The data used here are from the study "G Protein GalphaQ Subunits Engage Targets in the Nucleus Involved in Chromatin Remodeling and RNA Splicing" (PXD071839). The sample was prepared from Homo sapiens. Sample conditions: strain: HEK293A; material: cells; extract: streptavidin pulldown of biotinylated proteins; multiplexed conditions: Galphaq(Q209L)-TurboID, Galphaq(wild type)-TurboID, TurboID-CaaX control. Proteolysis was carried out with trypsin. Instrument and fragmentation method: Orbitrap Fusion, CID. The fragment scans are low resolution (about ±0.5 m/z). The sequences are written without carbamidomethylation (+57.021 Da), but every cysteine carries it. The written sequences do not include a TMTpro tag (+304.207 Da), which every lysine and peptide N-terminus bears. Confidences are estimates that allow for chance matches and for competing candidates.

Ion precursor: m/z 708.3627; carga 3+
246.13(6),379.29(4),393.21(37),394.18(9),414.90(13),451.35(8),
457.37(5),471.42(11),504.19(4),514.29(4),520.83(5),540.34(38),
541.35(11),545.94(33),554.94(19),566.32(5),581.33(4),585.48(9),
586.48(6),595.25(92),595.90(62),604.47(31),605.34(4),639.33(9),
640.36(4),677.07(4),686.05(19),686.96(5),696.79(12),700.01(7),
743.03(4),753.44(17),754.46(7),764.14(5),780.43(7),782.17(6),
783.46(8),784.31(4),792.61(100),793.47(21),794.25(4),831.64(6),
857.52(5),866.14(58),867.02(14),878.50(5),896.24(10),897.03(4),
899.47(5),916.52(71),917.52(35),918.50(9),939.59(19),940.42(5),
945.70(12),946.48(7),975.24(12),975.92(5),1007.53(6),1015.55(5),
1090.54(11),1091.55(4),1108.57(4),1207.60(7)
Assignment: LSEDEETVYNVFFAR
Confidence in the match: high, 99%
Alternative assignments: none in contention
Modifications: only the fixed ones
Formula: C90[13C]7H144N20[15N]2O31
Theoretical neutral mass: 2122.0543 Da
Error: +5.6 ppm
Explained intensity: 69%
Backbone bonds with an ion: 10 of 14
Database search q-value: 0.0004
Protein: Transcription termination factor 2 (TTF2, Q9UNY4)
Organism: Homo sapiens
Observed mass: 2122.066 Da
Order not fixed by the main ion series: L1-E5
Peaks accounted for: {"792.61": "b11++", "595.25": "b8-H2O++", "916.52": "y7", "866.14": "b12++", "540.34": "y4", "393.21": "y3", "917.52": "y7 iso1", "545.94": "b7-H2O++", "604.47": "b8++", "686.05": "b9++", "554.94": "b7++", "939.59": "b13++", "753.44": "y6", "975.24": "b14++", "1090.54": "b7-H2O", "541.35": "y4 iso1", "394.18": "y3 iso1", "639.33": "y5", "783.46": "b11-H2O++", "1207.60": "b8", "754.46": "y6 iso1", "1007.53": "b6", "246.13": "y2", "1015.55": "y8", "878.50": "b5", "640.36": "y5 iso1", "1108.57": "b7", "743.03": "b10++", "1091.55": "b7-H2O iso1"}